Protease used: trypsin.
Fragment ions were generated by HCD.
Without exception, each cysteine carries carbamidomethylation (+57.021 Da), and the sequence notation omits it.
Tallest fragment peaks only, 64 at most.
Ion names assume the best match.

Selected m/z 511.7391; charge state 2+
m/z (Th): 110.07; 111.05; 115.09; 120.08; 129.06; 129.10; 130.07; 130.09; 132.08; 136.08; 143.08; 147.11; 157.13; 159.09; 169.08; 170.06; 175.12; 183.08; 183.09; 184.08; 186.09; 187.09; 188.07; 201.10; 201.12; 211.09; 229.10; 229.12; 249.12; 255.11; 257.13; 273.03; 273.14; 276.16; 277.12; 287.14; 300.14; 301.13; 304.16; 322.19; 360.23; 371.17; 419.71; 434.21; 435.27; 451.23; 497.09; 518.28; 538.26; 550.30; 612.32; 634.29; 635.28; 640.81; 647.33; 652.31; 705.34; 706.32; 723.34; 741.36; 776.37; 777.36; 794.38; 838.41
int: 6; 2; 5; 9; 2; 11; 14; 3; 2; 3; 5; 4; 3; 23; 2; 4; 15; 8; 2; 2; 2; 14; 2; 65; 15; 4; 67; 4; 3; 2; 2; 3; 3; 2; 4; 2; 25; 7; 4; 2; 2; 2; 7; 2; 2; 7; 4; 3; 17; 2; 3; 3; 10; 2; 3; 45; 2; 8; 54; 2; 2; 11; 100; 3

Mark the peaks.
{"175.12": "y1 +R", "304.16": "y2 +E", "451.23": "y3 +F", "538.26": "y4 +S", "652.31": "y5 +N", "723.34": "y6 +A", "794.38": "y7 +A", "229.10": "b1 +[+42.0106]-W", "300.14": "b2 +A", "371.17": "b3 +A", "287.14": "y2-17", "434.21": "y3-17", "634.29": "y5-18", "635.28": "y5-17", "705.34": "y6-18", "706.32": "y6-17", "776.37": "y7-18", "777.36": "y7-17", "201.10": "a1", "115.09": "AA-28 internal", "143.08": "AA internal", "186.09": "AN internal", "249.12": "FE-28 internal", "257.13": "AAN internal", "277.12": "FE internal", "120.08": "imm. F", "159.09": "imm. W"}

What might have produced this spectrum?
[+42.0106]-WAANSFER [0.99]

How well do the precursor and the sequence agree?
m/z calculated: 511.7381. Resulting error: +1.9 ppm.

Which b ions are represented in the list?
b1, b2 and b3.

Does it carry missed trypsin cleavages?
There are none.

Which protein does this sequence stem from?
Leucine carboxyl methyltransferase 1 (LCMT1, Q9UIC8), residues 215 to 222.